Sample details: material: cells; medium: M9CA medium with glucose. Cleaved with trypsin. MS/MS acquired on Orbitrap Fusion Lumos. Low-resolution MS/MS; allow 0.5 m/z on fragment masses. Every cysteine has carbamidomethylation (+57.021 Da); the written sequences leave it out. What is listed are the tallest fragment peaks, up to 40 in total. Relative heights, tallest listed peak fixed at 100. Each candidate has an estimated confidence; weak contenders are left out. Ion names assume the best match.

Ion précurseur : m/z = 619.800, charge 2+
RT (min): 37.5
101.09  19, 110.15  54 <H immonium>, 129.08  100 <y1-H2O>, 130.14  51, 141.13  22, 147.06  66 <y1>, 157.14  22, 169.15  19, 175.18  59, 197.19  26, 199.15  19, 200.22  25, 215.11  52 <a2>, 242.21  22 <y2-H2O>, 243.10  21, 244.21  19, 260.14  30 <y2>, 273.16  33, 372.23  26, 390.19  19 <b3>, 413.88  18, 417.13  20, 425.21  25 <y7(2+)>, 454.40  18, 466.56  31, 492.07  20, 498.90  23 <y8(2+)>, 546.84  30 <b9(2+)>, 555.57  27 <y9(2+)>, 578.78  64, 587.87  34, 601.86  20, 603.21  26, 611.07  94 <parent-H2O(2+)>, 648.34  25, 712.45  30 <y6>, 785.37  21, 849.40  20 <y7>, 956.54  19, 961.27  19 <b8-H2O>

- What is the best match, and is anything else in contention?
  ELM(+15.99)HSFM(+15.99)AIK
Estimated confidence: confident, 99%